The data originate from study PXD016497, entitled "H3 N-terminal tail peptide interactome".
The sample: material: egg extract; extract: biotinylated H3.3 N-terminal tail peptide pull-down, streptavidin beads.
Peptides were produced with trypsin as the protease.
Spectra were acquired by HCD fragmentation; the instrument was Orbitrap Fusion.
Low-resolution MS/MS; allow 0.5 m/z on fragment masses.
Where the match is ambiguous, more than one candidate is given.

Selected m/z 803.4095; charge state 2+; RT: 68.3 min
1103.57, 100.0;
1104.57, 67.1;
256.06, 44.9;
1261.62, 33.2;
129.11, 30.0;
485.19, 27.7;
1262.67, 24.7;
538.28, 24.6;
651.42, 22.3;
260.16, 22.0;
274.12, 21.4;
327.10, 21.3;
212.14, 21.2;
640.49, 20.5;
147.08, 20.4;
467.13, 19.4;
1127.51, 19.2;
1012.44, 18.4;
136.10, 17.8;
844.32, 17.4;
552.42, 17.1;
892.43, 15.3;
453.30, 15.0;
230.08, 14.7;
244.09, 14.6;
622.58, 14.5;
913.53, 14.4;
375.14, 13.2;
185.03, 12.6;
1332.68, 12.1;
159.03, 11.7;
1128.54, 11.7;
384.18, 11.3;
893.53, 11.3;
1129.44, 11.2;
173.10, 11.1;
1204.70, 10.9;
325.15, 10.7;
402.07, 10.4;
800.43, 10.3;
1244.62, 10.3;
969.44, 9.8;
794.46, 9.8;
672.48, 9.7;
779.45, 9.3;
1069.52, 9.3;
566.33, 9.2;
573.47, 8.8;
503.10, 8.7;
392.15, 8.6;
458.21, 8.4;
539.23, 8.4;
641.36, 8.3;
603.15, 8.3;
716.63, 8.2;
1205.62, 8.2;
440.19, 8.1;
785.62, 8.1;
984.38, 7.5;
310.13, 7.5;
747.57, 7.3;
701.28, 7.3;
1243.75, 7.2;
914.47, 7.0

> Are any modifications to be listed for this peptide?
Nope.

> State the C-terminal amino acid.
Lysine [K].

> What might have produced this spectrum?
1. DGTAGTPNLQLYDLK - secure

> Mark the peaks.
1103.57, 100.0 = y(9);
1104.57, 67.1 = y(9) iso1;
256.06, 44.9 = b(3)-18;
1261.62, 33.2 = y(11);
129.11, 30.0 = y(1)-18;
485.19, 27.7 = b(6)-18;
1262.67, 24.7 = y(11) iso1;
538.28, 24.6 = y(4);
651.42, 22.3 = y(5);
260.16, 22.0 = y(2);
274.12, 21.4 = b(3);
327.10, 21.3 = b(4)-18;
212.14, 21.2 = unassigned;
640.49, 20.5 = unassigned;
147.08, 20.4 = y(1);
467.13, 19.4 = unassigned;
1127.51, 19.2 = unassigned;
1012.44, 18.4 = unassigned;
136.10, 17.8 = immonium Y;
844.32, 17.4 = unassigned;
552.42, 17.1 = y(9)^2+;
892.43, 15.3 = y(7);
453.30, 15.0 = unassigned;
230.08, 14.7 = unassigned;
244.09, 14.6 = unassigned;
622.58, 14.5 = unassigned;
913.53, 14.4 = unassigned;
375.14, 13.2 = y(3);
185.03, 12.6 = unassigned;
1332.68, 12.1 = y(12);
159.03, 11.7 = unassigned;
1128.54, 11.7 = unassigned;
384.18, 11.3 = b(5)-18;
893.53, 11.3 = y(7) iso1;
1129.44, 11.2 = unassigned;
173.10, 11.1 = b(2);
1204.70, 10.9 = y(10);
325.15, 10.7 = unassigned;
402.07, 10.4 = b(5);
800.43, 10.3 = unassigned;
1244.62, 10.3 = y(11)-17;
969.44, 9.8 = unassigned;
794.46, 9.8 = p-18^2+;
672.48, 9.7 = unassigned;
779.45, 9.3 = y(6);
1069.52, 9.3 = unassigned;
566.33, 9.2 = unassigned;
573.47, 8.8 = unassigned;
503.10, 8.7 = b(6);
392.15, 8.6 = unassigned;
458.21, 8.4 = unassigned;
539.23, 8.4 = y(4) iso1;
641.36, 8.3 = unassigned;
603.15, 8.3 = unassigned;
716.63, 8.2 = unassigned;
1205.62, 8.2 = y(10) iso1;
440.19, 8.1 = unassigned;
785.62, 8.1 = unassigned;
984.38, 7.5 = unassigned;
310.13, 7.5 = unassigned;
747.57, 7.3 = unassigned;
701.28, 7.3 = unassigned;
1243.75, 7.2 = y(11)-18;
914.47, 7.0 = unassigned

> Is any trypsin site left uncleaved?
No.

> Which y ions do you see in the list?
y1, y2, y3, y4, y5, y6, y7, y9, y10, y11 and y12.